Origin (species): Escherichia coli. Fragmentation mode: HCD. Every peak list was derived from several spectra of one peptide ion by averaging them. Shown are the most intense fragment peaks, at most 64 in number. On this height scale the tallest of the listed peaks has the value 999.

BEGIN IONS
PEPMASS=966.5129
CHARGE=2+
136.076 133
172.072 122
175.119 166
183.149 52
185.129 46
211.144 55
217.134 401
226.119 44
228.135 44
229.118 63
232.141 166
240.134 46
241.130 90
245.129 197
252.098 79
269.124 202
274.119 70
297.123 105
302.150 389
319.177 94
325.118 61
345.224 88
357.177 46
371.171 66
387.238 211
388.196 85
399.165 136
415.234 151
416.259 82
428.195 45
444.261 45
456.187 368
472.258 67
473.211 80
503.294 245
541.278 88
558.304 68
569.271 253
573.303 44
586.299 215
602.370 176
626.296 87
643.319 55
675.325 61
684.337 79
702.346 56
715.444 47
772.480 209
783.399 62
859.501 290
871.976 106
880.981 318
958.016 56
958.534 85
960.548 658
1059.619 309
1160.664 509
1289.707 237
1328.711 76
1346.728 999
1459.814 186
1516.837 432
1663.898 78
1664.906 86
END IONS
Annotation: 172.072 b(2) | 175.119 y(1) | 185.129 int. AL | 217.134 int. PF-CO | 228.135 int. GLG | 232.141 y(2) | 241.130 a(3) | 245.129 int. PF | 252.098 b(3)-NH3 | 269.124 b(3) | 302.150 int. PFG | 345.224 y(3) | 357.177 int. GLGE | 399.165 b(4)-NH3 | 415.234 int. PFGL | 416.259 y(4) | 456.187 b(5)-NH3 | 472.258 int. PFGLG | 473.211 b(5) | 503.294 y(5) | 558.304 a(6) | 569.271 b(6)-NH3 | 586.299 b(6) | 626.296 b(7)-NH3 | 643.319 b(7) | 715.444 y(7) | 859.501 y(9) | 871.976 y(18)-H2O++ | 880.981 y(18)++ | 960.548 y(10) | 1059.619 y(11) | 1160.664 y(12) | 1289.707 y(13) | 1328.711 y(14)-H2O | 1346.728 y(14) | 1459.814 y(15) | 1516.837 y(16) | 1663.898 y(17) | 1664.906 y(17) isotope
Match: GNPFGLGETVTSGIVSALGR [0.98]
Formula: C84H138N24O28; Source protein: Periplasmic serine endoprotease DegP (degP, P0C0V0); Location: 194-213; Taxon: Escherichia coli